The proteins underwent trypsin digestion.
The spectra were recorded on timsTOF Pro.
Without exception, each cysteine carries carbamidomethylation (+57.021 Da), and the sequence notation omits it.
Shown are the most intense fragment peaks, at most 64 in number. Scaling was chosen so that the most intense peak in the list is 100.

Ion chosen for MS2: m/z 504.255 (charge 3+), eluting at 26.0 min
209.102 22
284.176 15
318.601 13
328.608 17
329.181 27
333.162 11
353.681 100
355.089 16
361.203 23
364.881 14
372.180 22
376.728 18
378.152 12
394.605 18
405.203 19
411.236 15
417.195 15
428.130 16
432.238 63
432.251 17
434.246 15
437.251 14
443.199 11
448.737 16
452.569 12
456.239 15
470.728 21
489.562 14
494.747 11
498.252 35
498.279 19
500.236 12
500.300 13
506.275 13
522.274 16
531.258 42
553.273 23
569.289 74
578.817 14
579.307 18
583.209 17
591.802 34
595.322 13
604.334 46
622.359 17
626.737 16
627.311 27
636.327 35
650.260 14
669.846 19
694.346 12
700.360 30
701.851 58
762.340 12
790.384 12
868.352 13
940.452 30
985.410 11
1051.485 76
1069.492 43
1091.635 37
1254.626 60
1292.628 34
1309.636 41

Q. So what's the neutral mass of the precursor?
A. 1509.743 Da [(m/z − 1.00728) × 3].

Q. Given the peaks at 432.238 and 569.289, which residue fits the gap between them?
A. Subtraction gives 137.051, which matches the residue mass of histidine (H) (137.059).

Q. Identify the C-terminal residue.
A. Arginine (R)

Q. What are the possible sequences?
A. EKALESFHHAWR (99%)

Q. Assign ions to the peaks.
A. 329.181 [b_3+], 353.681 [y_5++], 361.203 [y_2+], 432.238 [y_3+], 470.728 [y_7++], 498.252 [precursor-H2O+++], 531.258 [b_9-H2O++], 569.289 [y_4+], 591.802 [y_9++], 627.311 [y_10++], 940.452 [y_7+], 1051.485 [y_8-H2O+], 1069.492 [y_8+]